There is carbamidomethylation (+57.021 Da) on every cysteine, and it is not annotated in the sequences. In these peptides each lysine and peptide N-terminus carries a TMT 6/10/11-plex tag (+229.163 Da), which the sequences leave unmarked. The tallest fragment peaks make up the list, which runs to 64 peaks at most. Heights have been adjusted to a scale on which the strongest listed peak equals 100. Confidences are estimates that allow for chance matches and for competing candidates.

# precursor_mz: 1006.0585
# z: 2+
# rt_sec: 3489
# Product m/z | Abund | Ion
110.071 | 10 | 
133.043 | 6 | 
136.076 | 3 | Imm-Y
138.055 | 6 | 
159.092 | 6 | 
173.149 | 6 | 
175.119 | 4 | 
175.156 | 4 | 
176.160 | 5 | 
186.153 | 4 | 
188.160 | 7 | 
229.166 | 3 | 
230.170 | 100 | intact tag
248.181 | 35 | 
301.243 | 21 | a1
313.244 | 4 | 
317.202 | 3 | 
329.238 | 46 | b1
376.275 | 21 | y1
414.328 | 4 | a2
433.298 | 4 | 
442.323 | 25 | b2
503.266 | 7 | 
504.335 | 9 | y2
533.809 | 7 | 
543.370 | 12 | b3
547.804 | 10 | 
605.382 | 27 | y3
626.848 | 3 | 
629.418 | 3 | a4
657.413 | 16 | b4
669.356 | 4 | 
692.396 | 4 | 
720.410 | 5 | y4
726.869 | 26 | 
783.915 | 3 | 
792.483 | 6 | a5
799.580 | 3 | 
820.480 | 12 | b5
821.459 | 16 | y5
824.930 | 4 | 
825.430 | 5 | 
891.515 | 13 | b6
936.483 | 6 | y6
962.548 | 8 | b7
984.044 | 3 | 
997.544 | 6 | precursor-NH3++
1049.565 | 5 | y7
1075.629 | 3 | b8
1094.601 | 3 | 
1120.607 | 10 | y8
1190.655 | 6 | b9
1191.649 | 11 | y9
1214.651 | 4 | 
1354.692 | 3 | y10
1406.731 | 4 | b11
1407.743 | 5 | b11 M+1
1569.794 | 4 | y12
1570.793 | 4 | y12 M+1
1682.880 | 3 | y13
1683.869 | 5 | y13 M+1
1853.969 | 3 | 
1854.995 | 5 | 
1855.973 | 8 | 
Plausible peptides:
1. VITNYAAIDTDTQK	very high, 99%
Modified residues: only the fixed ones
Mass error: -0.7 ppm
Explained intensity: 67%
Bond coverage: 13 of 13
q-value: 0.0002
Source protein: Desmoglein-2 (LOC102081358, I3JTH4)
Observed mass: 2010.102 Da

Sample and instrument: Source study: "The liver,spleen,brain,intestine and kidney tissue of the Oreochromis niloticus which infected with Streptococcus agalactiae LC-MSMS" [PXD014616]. This sample is of Oreochromis niloticus niloticus origin. The digesting enzyme was trypsin. Fragmentation by HCD; spectra measured on Q Exactive.